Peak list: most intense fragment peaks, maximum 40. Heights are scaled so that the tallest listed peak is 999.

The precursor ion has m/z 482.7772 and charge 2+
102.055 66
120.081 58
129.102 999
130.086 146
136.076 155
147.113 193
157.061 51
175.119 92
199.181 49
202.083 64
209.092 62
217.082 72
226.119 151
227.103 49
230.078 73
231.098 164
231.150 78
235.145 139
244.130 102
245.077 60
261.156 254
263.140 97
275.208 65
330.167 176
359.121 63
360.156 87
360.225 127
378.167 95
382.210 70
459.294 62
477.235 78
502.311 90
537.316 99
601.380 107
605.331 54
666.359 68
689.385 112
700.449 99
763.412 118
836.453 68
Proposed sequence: KFTEVVNK
Est. probability: 0.99
Alternative assignments: nothing close
Modifications: none
Mass error: +0.9 ppm
Cleavages seen: 6 of 7
Source protein: Putative alanine racemase (HMPREF0397_1525, D5RE90)
Protein positions: 178-185
Taxon: Fusobacterium nucleatum
Neutral mass: 963.540 Da
Ion assignments: 102.055 = imm. E, 120.081 = imm. F, 129.102 = y(1)-H2O, 130.086 = y(1)-NH3, 147.113 = y(1), 244.130 = y(2)-NH3, 261.156 = y(2), 330.167 = TEV internal, 360.156 = FTE-H2O internal, 360.225 = y(3), 378.167 = FTE internal, 459.294 = y(4), 477.235 = FTEV internal, 605.331 = b(5), 689.385 = y(6), 836.453 = y(7)

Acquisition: Sampled organism(s): Fusobacterium nucleatum subsp. nucleatum ATCC 23726. The sample: strain: ATCC 23726; material: cells; genome: NZ_CP028109.1. Cleaved with trypsin. The fragmentation method was HCD, and the measurements were made on Orbitrap Fusion.